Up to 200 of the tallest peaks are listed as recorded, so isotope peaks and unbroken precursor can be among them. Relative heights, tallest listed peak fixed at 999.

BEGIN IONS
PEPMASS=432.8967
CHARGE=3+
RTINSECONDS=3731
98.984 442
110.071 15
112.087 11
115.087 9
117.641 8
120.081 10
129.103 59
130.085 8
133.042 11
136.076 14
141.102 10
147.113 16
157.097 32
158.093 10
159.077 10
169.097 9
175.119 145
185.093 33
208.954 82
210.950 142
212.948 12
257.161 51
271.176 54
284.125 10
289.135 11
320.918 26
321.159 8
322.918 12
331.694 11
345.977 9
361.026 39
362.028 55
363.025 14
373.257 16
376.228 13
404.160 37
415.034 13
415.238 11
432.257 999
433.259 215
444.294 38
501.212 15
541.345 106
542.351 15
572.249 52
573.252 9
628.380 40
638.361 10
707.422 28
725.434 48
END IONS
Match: C[Carbamidomethyl]KDPAPSPAVVR
Match probability: 99%
Modified residues: carbamidomethylation on C1
Calculated monoisotopic mass: 1295.6656 Da
Precursor mass error: +2.1 ppm
Share of listed intensity explained: 23%
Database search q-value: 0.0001
Precursor neutral mass: 1295.668 Da
Matched peaks:
mz,ion
175.119,y1
373.257,y3
444.294,y4
541.345,y5
271.176,y5^2
628.380,y6
725.434,y7
289.135,b2
404.160,b3
501.212,b4
572.249,b5
158.093,y1-NH3
257.161,y2-NH3
707.422,y7-H2O
133.042,a1
284.125,int(DPA)
112.087,R-NH3 immonium
542.351,y5+i
573.252,b5+i

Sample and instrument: Species: Caenorhabditis elegans. Experimental condition: material: whole animals, neuronal proteins labelled by TurboID; genotype: pkc-1(nj3) loss of function; pan-neuronal TurboID; time: young adult; extract: streptavidin-enriched proteins, total peptides. The protease used was trypsin. Note that the data were acquired on Q Exactive HF with HCD fragmentation.